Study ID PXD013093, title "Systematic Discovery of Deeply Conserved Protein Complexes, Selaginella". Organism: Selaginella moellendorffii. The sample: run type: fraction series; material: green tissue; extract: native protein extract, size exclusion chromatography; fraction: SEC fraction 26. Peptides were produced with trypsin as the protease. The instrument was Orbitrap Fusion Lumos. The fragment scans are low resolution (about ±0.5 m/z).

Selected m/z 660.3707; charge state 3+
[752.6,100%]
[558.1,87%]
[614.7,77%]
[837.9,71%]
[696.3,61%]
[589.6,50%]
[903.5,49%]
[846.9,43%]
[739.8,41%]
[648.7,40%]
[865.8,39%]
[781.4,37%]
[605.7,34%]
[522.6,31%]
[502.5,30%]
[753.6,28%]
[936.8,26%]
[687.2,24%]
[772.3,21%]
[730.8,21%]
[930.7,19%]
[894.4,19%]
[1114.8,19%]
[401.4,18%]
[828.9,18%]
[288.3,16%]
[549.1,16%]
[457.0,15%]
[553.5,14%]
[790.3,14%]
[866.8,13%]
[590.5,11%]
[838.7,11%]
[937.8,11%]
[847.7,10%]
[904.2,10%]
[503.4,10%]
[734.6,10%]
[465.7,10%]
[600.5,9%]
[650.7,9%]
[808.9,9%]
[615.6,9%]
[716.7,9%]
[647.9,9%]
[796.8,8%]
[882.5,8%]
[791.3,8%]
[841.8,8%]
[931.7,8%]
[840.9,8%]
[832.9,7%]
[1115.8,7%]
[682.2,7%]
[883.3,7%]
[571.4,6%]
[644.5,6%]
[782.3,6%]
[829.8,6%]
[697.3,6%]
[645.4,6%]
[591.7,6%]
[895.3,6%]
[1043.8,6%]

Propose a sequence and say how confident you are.
HTLLSYGSALALYSTLLR
ID confidence: high, 99%

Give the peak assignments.
y2 = 288.3; y3 = 401.4; b9-18(2+) = 457.0; y4 = 502.5; y4 iso1 = 503.4; b10(2+) = 522.6; b11-18(2+) = 549.1; b11(2+) = 558.1; y5 = 589.6; y5 iso1 = 590.5; b12-18(2+) = 605.7; b12(2+) = 614.7; b13-18(2+) = 687.2; b13(2+) = 696.3; b14-18(2+) = 730.8; y6-18 = 734.6; b14(2+) = 739.8; y6 = 752.6; y6 iso1 = 753.6; b15(2+) = 790.3; b16-18(2+) = 837.9; b16(2+) = 846.9; y7 = 865.8; y7 iso1 = 866.8; b17-18(2+) = 894.4; b17(2+) = 903.5; b9 = 930.7; b9 iso1 = 931.7; y8 = 936.8; y8 iso1 = 937.8; b10 = 1043.8; b11 = 1114.8; b11 iso1 = 1115.8

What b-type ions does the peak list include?
b9, b10, b11, b12, b13, b14, b15, b16 and b17.